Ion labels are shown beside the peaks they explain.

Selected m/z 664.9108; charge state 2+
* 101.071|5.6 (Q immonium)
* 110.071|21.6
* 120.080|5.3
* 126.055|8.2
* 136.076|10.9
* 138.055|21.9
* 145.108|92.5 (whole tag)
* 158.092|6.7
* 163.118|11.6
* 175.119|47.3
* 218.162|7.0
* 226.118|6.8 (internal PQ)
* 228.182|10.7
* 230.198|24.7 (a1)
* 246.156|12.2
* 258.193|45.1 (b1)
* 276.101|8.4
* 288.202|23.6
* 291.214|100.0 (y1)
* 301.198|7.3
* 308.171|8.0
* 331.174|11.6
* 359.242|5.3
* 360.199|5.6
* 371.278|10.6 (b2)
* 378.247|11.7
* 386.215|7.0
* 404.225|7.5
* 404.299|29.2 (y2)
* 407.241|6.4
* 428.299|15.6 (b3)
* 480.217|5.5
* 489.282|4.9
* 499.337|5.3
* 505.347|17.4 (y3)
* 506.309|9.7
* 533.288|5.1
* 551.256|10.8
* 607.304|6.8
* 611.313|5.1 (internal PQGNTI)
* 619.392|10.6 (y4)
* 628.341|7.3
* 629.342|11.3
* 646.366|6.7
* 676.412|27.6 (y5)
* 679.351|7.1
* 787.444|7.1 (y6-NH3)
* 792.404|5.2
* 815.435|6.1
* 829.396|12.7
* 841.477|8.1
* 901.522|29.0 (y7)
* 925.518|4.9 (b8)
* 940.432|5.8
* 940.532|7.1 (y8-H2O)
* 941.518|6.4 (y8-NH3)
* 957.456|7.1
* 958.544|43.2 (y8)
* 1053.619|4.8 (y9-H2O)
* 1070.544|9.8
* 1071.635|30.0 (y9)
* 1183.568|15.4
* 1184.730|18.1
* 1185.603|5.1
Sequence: [iTRAQ4plex]-ILGPQGNTIK[iTRAQ4plex] (99%)
PTMs: an iTRAQ 4-plex tag on the N-terminus and an iTRAQ 4-plex tag on K10
Calculated mass: 1327.8067 Da
Matched intensity: 54%
Backbone bonds with an ion: 8 of 9
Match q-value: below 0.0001
Species: Mus musculus
Order taken from the database: P4-Q5

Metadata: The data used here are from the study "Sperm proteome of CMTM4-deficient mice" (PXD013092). The origin of the sample is Mus musculus. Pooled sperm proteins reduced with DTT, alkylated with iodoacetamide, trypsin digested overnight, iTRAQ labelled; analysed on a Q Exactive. Experimental condition: material: sperm; itraq mix: Cmtm4 knockout and wild type. Cleavage enzyme: trypsin. The spectra were recorded on Q Exactive.